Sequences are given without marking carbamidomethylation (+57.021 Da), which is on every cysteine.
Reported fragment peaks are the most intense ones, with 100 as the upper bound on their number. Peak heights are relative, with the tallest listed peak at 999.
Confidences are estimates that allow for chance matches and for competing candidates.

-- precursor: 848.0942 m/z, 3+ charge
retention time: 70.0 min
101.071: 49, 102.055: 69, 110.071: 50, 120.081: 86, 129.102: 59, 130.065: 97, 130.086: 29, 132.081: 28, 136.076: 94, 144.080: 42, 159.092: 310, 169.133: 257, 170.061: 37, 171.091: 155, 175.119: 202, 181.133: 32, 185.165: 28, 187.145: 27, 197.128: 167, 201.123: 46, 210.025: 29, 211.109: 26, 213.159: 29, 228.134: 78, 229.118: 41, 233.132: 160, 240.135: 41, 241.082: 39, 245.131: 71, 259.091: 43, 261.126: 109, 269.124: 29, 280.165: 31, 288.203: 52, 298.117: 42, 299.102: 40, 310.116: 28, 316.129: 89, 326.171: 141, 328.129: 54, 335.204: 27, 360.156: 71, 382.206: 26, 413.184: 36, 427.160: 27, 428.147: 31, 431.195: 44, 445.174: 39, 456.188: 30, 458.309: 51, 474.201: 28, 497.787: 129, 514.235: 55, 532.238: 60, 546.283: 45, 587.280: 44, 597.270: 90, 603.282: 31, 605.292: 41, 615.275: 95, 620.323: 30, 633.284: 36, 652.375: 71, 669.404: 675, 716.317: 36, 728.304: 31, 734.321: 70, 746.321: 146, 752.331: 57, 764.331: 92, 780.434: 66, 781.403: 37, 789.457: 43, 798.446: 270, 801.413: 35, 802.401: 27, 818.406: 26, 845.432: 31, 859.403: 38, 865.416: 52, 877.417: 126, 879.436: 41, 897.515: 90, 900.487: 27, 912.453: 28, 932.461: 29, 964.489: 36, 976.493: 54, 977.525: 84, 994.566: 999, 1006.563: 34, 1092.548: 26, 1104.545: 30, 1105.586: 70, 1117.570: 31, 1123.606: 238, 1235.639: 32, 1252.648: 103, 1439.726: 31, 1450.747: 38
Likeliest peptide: (fo)-MLSATTMIVQWEEPVEPNGLIR 0.50; else MLS(fo)ATTMIVQWEEPVEPNGLIR 0.40
The site of the modification is ambiguous.
Neutral mass: 2541.261 Da
Ion assignments for the leading candidate: 101.071 -> immonium Q, 102.055 -> immonium E, 159.092 -> immonium W, 169.133 -> int. PV-CO, 175.119 -> y(1), 185.165 -> int. IV-CO, 197.128 -> int. PV, 201.123 -> int. LS, 211.109 -> int. VE-H2O, 213.159 -> int. IV, 228.134 -> int. VQ, 229.118 -> int. VE, 241.082 -> int. EE-H2O, 245.131 -> a(2), 259.091 -> int. EE, 269.124 -> int. PNG, 288.203 -> y(2), 298.117 -> int. WE-H2O, 316.129 -> int. WE, 326.171 -> int. EPV, 335.204 -> y(6)^2, 360.156 -> b(3), 382.206 -> int. PNGL, 413.184 -> b(4)-H2O, 427.160 -> int. WEE-H2O, 431.195 -> b(4), 445.174 -> int. WEE, 458.309 -> y(4), 497.787 -> y(9)^2, 514.235 -> b(5)-H2O, 532.238 -> b(5), 605.292 -> a(6), 615.275 -> b(6)-H2O, 633.284 -> b(6), 652.375 -> y(6)-NH3, 669.404 -> y(6), 746.321 -> b(7)-H2O, 764.331 -> b(7), 780.434 -> y(7)-H2O, 798.446 -> y(7), 859.403 -> b(8)-H2O, 877.417 -> b(8), 897.515 -> y(8), 976.493 -> b(9), 994.566 -> y(9), 1104.545 -> b(10), 1105.586 -> y(10)-H2O, 1123.606 -> y(10), 1235.639 -> y(11)-NH3, 1252.648 -> y(11)

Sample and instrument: Organisms in this study: Mus musculus and Rattus norvegicus. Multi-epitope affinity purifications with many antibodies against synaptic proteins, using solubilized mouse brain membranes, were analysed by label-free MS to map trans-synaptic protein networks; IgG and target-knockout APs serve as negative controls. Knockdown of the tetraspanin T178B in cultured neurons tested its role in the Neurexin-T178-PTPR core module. The protein sample was treated with trypsin for digestion.